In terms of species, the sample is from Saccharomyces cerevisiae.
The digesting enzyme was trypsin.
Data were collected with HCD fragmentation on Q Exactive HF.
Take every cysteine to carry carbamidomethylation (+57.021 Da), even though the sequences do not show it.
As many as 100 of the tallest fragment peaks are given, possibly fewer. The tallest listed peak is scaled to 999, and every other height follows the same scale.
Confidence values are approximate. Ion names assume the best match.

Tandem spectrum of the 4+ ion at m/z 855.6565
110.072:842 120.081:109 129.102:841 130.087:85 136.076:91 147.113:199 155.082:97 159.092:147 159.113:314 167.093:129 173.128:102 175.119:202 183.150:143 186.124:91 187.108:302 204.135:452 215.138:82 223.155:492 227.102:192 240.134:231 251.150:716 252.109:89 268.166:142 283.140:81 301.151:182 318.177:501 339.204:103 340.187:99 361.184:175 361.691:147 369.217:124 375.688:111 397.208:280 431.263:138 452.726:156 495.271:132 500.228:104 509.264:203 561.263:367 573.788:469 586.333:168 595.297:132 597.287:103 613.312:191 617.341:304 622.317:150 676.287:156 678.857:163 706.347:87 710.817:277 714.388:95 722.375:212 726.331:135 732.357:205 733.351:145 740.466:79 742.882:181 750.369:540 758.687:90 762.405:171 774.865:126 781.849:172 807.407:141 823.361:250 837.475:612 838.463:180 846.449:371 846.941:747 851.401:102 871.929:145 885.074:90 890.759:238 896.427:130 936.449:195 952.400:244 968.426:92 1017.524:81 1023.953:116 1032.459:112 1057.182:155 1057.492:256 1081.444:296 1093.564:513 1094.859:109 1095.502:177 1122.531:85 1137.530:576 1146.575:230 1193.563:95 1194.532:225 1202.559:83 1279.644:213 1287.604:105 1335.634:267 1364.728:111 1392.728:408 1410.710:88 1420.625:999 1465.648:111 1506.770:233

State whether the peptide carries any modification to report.
The answer is no.

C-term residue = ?
Arginine, written R.

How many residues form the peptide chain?
The peptide has 29 residues.

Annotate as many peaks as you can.
mz,ion
175.119,y1 +R
361.184,y3 +GE
561.263,y5 +AE
676.287,y6 +D
823.361,y7 +F
952.400,y8 +E
1081.444,y9 +E
1194.532,y10 +I
1420.625,y12 +PE
710.817,y12++
774.865,y13++ +K
968.426,y16++ +EEE
1032.459,y17++ +Q
726.331,y18+++ +I
1137.530,y19++ +P
758.687,y19+++
1335.634,y23++
890.759,y23+++
1094.859,y28+++
251.150,b2 +HL
613.312,b5 +FNT
750.369,b6 +H
375.688,b6++
452.726,b8++ +PG
1017.524,b9 +L
509.264,b9++
1146.575,b10 +E
573.788,b10++
622.317,b11++ +P
678.857,b12++ +I
742.882,b13++ +Q
807.407,b14++ +E
871.929,b15++ +E
936.449,b16++ +E
1023.953,y17-NH3++
595.297,b5-H2O
732.357,b6-H2O
733.351,b6-NH3
223.155,a2
722.375,a6
851.401,precursor-NH3++++
155.082,PG internal
227.102,EP internal
268.166,PGL internal
339.204,PIQ internal
340.187,LEP internal
397.208,PGLE internal
500.228,FNTH internal
597.287,PIQEE internal
110.072,Imm-H
120.081,Imm-F

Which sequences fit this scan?
HLFNTHPGLEPIQEEEKPEIEEFDAEGER - 99%

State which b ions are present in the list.
b2, b5, b6, b8, b9, b10, b11, b12, b13, b14, b15 and b16.